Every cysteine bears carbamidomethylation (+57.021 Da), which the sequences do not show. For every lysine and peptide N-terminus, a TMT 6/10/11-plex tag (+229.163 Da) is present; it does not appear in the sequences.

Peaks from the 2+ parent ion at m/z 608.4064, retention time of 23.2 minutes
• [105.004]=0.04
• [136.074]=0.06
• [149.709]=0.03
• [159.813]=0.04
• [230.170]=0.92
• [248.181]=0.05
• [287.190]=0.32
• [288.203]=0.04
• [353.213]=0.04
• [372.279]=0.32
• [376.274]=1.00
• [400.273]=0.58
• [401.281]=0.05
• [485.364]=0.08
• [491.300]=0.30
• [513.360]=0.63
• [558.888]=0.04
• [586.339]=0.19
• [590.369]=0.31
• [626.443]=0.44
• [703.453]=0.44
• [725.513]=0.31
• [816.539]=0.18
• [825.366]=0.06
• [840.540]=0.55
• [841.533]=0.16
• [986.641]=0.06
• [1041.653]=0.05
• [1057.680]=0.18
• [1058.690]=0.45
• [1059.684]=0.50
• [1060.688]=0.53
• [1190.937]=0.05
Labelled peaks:
y_1	376.274
y_2	491.300
y_3	590.369
y_4	703.453
y_5	816.539
b_1	287.190
b_2	400.273
b_3	513.360
b_4	626.443
b_5	725.513
b_6	840.540
a_2	372.279
a_3	485.364
whole tag	230.170
Top candidate: GLILVDK
How sure: 99%
Modified residues: only the fixed ones
Precursor mass error: -1.8 ppm
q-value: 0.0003
Species: Qipengyuania flava
Precursor neutral mass: 1214.798 Da
Order not fixed by the main ion series: none

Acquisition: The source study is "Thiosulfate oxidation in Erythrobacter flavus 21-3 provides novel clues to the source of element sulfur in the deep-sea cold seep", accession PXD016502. Organism: Qipengyuania flava. Protease: trypsin. Which instrument and fragmentation? Q Exactive Plus and HCD.